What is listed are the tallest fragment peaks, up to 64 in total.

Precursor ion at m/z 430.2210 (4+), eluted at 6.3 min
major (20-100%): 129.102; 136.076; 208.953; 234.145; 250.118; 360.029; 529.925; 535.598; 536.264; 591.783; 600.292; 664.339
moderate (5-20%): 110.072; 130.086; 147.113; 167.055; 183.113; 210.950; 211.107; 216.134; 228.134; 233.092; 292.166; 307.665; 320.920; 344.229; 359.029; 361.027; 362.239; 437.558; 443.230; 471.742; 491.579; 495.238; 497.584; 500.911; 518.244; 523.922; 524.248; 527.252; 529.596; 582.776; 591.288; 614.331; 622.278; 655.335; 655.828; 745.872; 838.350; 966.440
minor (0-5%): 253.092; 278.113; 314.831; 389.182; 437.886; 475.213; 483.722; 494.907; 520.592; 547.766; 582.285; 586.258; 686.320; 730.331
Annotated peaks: 129.102: y1-H2O | 136.076: Y immonium | 664.339: y11²⁺ | 600.292: y10²⁺ | 250.118: int NY-CO | 234.145: y2 | 535.598: y13³⁺ | 536.264: y9²⁺ | 591.783: y10-NH3²⁺ | 497.584: y12³⁺ | 591.288: y10-H2O²⁺ | 362.239: y3 | 147.113: y1 | 228.134: b2 | 110.072: H immonium | 655.335: y11-H2O²⁺ | 471.742: y8²⁺ | 130.086: y1-NH3 | 745.872: y12²⁺ | 211.107: b2-NH3 | 292.166: int YK | 655.828: y11-NH3²⁺ | 216.134: y2-H2O | 344.229: y3-H2O | 614.331: y5 | 307.665: y5²⁺ | 443.230: y7²⁺ | 314.831: y8³⁺ | 278.113: int NY | 253.092: int DH
Sequence: LNYKQEGRDHDKSK
Confidence: very high
Monoisotopic mass: 1716.8543 Da | Precursor mass error: +0.3 ppm | Explained intensity: 64% | From protein: Semenogelin-2 (SEMG2, Q02383) | Protein positions: 107-120 | Organism: Homo sapiens | Measured neutral mass: 1716.855 Da | Residues whose order the peaks leave open: R8-D9, H10-D11

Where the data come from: Source species: Homo sapiens. Ion dissociation was performed by HCD.